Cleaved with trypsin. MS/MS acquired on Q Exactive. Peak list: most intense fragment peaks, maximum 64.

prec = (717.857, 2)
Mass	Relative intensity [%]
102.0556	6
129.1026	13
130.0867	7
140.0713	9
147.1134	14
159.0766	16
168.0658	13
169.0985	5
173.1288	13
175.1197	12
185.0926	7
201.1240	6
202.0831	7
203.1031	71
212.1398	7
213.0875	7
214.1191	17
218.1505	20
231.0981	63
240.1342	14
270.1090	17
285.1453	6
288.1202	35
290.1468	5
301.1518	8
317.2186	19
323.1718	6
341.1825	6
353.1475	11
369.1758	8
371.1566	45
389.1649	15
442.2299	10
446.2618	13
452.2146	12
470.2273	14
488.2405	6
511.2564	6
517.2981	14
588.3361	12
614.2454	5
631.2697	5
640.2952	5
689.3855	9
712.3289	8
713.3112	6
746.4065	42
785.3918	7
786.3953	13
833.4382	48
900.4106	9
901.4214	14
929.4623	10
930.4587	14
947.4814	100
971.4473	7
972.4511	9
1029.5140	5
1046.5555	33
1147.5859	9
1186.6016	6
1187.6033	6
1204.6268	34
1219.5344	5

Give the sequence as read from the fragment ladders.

Neutral mass 1433.699 Da (precursor m/z 717.857, 2+).

Series: y; read from: C-terminus; start: water plus a proton (19.018):
y1 147.1134: +128.0956 = K
y2 218.1505: +71.0371 = A
y3 317.2186: +99.0681 = V
y4 446.2618: +129.0432 = E
y5 517.2981: +71.0363 = A
y6 588.3361: +71.0380 = A
y7 689.3855: +101.0494 = T
y8 746.4065: +57.0210 = G
y9 833.4382: +87.0317 = S
y10 947.4814: +114.0432 = N
y11 1046.5555: +99.0741 = V
y12 1147.5859: +101.0304 = T
y13 1204.6268: +57.0409 = G
Going from the last y ion to the whole peptide (MH+): 230.08 = possibly E + T (order not shown)

b ladder from the N-terminus, baseline proton = 1.007:
b2 231.0981: +230.0908 = possibly E + T, or M + V (order not shown)
b3 288.1202: +57.0221 = G
b4 389.1649: +101.0447 = T
b5 488.2405: +99.0756 = V

These singly charged ions give only part of the sequence: {230.0908}GTVNSGTAAEVAK.

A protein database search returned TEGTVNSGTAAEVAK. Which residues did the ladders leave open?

230.0908 = TE (calculated 230.090)
Calculated mass 1433.700 Da; observed 1433.699 Da.

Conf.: very high
Explained peaks: immonium E 102.0556; y1-H2O+ 129.1026; y1-NH3+ 130.0867; y1+ 147.1134; GT internal 159.0766; y2-NH3+ 201.1240; NS internal 202.0831; a2+ 203.1031; b2-H2O+ 213.0875; VN internal 214.1191; y2+ 218.1505; b2+ 231.0981; b3-H2O+ 270.1090; b3+ 288.1202; VNS internal 301.1518; y3+ 317.2186; b4-H2O+ 371.1566; b4+ 389.1649; y4+ 446.2618; b5-H2O+ 470.2273; b5+ 488.2405; y5+ 517.2981; y6+ 588.3361; y7+ 689.3855; y8+ 746.4065; y9+ 833.4382; b10-H2O+ 900.4106; y10-H2O+ 929.4623; y10-NH3+ 930.4587; y10+ 947.4814; b11-H2O+ 971.4473; y11-NH3+ 1029.5140; y11+ 1046.5555; y12+ 1147.5859; y13-H2O+ 1186.6016; y13-NH3+ 1187.6033; y13+ 1204.6268